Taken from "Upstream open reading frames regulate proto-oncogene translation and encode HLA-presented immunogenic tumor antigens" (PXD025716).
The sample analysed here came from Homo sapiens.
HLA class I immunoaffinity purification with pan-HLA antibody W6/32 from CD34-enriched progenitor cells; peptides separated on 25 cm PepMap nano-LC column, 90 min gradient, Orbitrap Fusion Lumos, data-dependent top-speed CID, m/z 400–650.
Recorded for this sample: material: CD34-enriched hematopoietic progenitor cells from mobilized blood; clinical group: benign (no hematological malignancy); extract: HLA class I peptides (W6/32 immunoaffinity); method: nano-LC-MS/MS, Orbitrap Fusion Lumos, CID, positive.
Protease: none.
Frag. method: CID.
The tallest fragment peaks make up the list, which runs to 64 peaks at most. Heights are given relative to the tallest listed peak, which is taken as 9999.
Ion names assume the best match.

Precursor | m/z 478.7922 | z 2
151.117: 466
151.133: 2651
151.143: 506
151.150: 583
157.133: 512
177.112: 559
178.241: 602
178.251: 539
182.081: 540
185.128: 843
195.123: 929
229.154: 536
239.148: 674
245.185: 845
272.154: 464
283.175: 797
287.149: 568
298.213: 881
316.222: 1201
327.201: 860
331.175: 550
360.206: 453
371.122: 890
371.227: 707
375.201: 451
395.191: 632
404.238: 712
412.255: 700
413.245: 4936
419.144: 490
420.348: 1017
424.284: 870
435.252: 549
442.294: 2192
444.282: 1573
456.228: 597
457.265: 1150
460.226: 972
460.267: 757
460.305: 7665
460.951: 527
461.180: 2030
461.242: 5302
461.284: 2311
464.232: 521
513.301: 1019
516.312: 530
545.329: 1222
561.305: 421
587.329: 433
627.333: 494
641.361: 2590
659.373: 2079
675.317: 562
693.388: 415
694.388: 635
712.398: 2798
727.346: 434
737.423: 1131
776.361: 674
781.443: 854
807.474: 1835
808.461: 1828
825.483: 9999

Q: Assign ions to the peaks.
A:
245.185: y2+ +LL
316.222: y3+ +A
444.282: y4+ +Q
545.329: y5+ +T
659.373: y6+ +N
185.128: b2+ +AL
298.213: b3+ +I
412.255: b4+ +N
513.301: b5+ +T
641.361: b6+ +Q
712.398: b7+ +A
825.483: b8+ +L
694.388: b7-H2O+
807.474: b8-H2O+
808.461: b8-NH3+
157.133: a2+

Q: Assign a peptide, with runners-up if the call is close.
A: ALINTQALL [0.99]

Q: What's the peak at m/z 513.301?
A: m/z 513.301: b5+, the first 5 residues (ALINT), charge 1+.

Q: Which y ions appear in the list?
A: y2, y3, y4, y5 and y6.